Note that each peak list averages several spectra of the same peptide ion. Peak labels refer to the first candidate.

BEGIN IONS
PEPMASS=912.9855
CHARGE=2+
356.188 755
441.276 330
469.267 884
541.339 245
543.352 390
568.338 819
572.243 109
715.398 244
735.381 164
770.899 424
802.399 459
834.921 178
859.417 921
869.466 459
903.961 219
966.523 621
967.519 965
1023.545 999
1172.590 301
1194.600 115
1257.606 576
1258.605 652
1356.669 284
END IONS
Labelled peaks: 543.352 y_5+, 715.398 y_7+, 869.466 y_9+, 966.523 y_10+, 1023.545 y_11+, 1257.606 y_13+, 1356.669 y_14+, 735.381 y_15++, 770.899 y_16++, 834.921 y_17++, 356.188 b_4+, 469.267 b_5+, 568.338 b_6+, 802.399 b_8+, 859.417 b_9+, 441.276 a_5+, 903.961 prec-H2O++, 1258.605 y_13+ isotope
Putative peptide: VGQALVSM(ox)GPPGGDVLVGR, probability 99%
Mods: oxidation on M8
Monoisotopic mass: 1823.9564 Da
Share of listed intensity explained: 84%
Bonds covered: 10 of 18
Order not fixed by the main ion series: V1-G2, S7-M8, P11-G12, G13-D14, V15-R19

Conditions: Sample species: Zea mays. Tandem mass spectra were obtained by CID.